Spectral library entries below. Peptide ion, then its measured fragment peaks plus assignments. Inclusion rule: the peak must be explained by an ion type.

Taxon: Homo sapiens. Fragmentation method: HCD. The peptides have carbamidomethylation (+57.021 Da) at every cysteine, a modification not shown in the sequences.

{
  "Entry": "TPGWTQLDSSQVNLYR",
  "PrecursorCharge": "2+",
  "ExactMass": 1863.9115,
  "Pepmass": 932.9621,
  "ms2": [[155.081, 30, "int PG"], [159.092, 202, "immonium W"], [171.112, 206, "a2"], [175.119, 148, "y1"], [199.107, 190, "b2"], [216.112, 64, "int GW-CO"], [230.113, 70, "int TQ"], [238.118, 75, "b3-H2O"], [244.109, 111, "int GW"], [256.129, 239, "b3"], [288.133, 25, "int WT"], [321.154, 33, "y2-NH3"], [338.182, 181, "y2"], [341.159, 166, "int PGW"], [414.213, 531, "a4"], [424.196, 133, "b4-H2O"], [442.208, 412, "b4"], [451.269, 115, "y3"], [525.244, 114, "b5-H2O"], [543.253, 75, "b5"], [565.308, 321, "y4"], [570.268, 26, "int PGWTQ"], [653.300, 119, "b6-H2O"], [664.375, 154, "y5"], [671.316, 98, "b6"], [683.348, 59, "int PGWTQL"], [766.381, 76, "b7-H2O"], [784.402, 105, "b7"], [792.439, 111, "y6"], [873.424, 58, "y15-H2O 2+"], [873.929, 84, "y15-NH3 2+"], [879.468, 214, "y7"], [882.438, 484, "y15 2+"], [899.430, 121, "b8"], [923.958, 171, "p-H2O 2+"], [924.453, 289, "p-NH3 2+"], [966.497, 671, "y8"], [1081.526, 999, "y9"], [1183.538, 25, "b11-H2O"], [1194.609, 727, "y10"], [1304.658, 60, "y11-H2O"], [1305.642, 140, "y11-NH3"], [1322.667, 524, "y11"], [1405.716, 29, "y12-H2O"], [1406.701, 64, "y12-NH3"], [1423.716, 741, "y12"], [1666.819, 228, "y14"]]
}
Probability correct: 0.99